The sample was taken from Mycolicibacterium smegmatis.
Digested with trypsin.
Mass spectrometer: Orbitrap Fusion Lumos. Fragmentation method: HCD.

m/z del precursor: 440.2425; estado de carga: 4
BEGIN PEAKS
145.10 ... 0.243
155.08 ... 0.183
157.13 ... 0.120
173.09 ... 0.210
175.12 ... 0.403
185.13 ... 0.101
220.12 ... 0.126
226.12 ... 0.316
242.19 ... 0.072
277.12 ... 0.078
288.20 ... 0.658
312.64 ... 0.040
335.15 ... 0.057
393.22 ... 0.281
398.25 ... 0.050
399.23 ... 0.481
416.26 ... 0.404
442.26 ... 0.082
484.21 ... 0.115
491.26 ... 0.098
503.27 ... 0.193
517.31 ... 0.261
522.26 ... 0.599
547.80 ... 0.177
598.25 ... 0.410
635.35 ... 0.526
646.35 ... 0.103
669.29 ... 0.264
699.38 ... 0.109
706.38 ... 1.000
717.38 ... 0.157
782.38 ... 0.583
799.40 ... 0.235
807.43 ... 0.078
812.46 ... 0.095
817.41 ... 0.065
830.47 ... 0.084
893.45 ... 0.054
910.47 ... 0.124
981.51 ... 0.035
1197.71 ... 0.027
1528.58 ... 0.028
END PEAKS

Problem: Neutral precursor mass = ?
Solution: The calculation (m/z − 1.00728) × 4 returns 1756.941 Da.

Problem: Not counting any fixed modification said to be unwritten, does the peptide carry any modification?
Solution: No, nothing to report.

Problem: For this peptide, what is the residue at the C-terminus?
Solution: R, that is, arginine.

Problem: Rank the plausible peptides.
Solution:
* ETDRNALKIAETQLR [99%]

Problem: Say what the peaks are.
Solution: 157.13: internal AL-CO, 175.12: y1, 185.13: internal AL, 242.19: internal LK, 288.20: y2, 335.15: b6-H2O^2, 398.25: y3-H2O, 399.23: y3-NH3, 416.26: y3, 442.26: internal KIAE, 484.21: b4-H2O, 517.31: y4, 547.80: b10-H2O^2, 598.25: b5-H2O, 646.35: y5, 669.29: b6-H2O, 699.38: y6-H2O, 717.38: y6, 782.38: b7-H2O, 812.46: y7-H2O, 830.47: y7, 910.47: b8-H2O

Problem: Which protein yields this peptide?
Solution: Uncharacterized protein (MSMEG_6434, A0R659), residues 59 to 73.

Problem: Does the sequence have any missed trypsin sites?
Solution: The peptide has 2, after R4 and K8.

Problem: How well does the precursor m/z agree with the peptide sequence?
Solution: Referenced to the computed m/z of 440.2431, the error is -1.3 ppm.

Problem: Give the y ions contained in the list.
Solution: y1, y2, y3, y4, y5, y6 and y7.